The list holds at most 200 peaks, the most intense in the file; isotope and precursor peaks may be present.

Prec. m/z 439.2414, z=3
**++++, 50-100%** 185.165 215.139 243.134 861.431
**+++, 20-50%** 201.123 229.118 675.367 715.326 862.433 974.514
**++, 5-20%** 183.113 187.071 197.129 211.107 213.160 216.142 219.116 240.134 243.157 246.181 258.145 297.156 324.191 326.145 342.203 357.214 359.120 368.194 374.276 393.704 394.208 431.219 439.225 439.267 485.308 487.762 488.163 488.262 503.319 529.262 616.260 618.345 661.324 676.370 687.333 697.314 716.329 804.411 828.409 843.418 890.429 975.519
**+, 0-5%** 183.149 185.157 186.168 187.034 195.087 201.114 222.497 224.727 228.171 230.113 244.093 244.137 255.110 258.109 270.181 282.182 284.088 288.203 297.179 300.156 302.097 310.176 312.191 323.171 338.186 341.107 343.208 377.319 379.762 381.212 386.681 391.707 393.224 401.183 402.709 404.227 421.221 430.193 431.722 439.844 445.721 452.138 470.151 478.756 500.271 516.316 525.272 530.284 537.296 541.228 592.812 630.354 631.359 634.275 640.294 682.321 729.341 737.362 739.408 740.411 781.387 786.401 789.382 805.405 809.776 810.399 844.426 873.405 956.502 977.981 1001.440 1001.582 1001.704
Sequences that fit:
  LEVLGEGDEKVK (99%)
Mods: none
Backbone bonds with an ion: 9 of 11
Observed mass: 1314.702 Da
Residues whose order the peaks leave open: L1-E2, V11-K12
Interpreted peaks: 861.431: y8+, 215.139: a2+, 243.134: b2+, 185.165: internal VL-CO, 675.367: y6+, 201.123: internal EV-CO, 862.433: y8+ M+1, 974.514: y9+, 229.118: internal EV, 187.071: internal GE, 503.319: y4+, 240.134: internal EK-H2O, 487.762: y9++, 804.411: y7+, 431.219: y8++, 213.160: internal VL, 374.276: y3+, 975.519: y9+ M+1, 843.418: y8-H2O+, 676.370: y6+ M+1, 393.704: y7-H2O++, 246.181: y2+, 394.208: y7-H2O++ M+1, 488.262: y9++ M+1, 342.203: b3+, 211.107: internal EV-H2O, 485.308: y4-H2O+, 216.142: a2+ M+1, 258.145: internal EK, 359.120: internal GEGD, 243.157: y4-H2O++, 324.191: b3-H2O+, 618.345: y5+, 357.214: internal EKV, 270.181: internal VLG, 338.186: y6++, 228.171: y2-H2O+, 300.156: internal LGE, 431.722: y8++ M+1, 430.193: internal GDEK, 244.137: b2+ M+1, 478.756: y9-H2O++, 186.168: internal VL-CO M+1, 343.208: b3+ M+1, 284.088: internal EGD-H2O, 592.812: y11-H2O++, 956.502: y9-H2O+, 786.401: y7-H2O+, 302.097: internal EGD, 402.709: y7++, 244.093: internal GEG, 537.296: y10++, 844.426: y8-H2O+ M+1
Probably mixed in: AGEAVTQMHFAR, 3+, precursor 439.88. Ions: 258.109: b3+, 393.224: y3+, 529.262: b6+, 530.284: y4+, 661.324: y5+, 789.382: y6+, 890.429: y7+

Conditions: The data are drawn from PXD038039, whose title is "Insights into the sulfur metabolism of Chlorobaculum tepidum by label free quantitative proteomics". Sample from Chlorobaculum tepidum TLS. Proteolysis was carried out with trypsin. Fragmentation | HCD.